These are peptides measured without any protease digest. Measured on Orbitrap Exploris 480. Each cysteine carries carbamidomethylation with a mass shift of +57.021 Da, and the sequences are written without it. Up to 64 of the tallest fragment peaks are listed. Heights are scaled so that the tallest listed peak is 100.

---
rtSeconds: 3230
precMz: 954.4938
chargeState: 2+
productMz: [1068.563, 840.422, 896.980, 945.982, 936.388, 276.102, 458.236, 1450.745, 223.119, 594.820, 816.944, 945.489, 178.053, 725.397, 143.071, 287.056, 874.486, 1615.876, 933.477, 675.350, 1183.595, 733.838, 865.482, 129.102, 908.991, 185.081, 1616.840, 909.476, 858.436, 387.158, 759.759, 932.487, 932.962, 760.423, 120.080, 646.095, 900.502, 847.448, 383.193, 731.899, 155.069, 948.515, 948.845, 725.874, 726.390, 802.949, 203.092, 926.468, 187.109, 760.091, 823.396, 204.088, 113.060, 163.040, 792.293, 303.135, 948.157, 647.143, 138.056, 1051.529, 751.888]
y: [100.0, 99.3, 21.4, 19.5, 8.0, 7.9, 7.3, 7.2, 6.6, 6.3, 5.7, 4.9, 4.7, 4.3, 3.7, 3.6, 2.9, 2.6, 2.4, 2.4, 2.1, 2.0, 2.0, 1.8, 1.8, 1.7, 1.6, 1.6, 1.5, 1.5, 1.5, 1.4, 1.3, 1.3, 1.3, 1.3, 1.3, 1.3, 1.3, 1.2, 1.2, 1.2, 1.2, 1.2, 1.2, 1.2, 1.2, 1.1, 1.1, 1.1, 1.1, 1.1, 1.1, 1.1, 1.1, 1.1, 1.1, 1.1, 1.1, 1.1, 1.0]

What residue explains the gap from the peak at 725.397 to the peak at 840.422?
The interval measures 115.025 and matches aspartate (D), residue mass 115.027.

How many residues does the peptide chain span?
Number of residues: 18.

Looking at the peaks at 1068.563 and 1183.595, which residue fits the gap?
Between the peaks lies a gap of 115.032, matching aspartate (D), for which the residue mass is 115.027.

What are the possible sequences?
1. DVSRPAVDPAANRLGLPC	almost certain

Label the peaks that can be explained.
187.11: a2, 276.10: y2, 383.19: PAVD internal, 458.24: b4, 675.35: b13^2+, 725.40: b7, 725.87: y14^2+, 731.90: b14^2+, 751.89: b15-NH3^2+, 816.94: b16^2+, 823.40: b8-NH3, 840.42: b8, 847.45: y16^2+, 865.48: b17^2+, 896.98: y17^2+, 945.49: p-H2O^2+, 945.98: p-NH3^2+, 1051.53: y10-NH3, 1068.56: y10, 1183.60: y11, 1450.75: y14, 1615.88: b16-NH3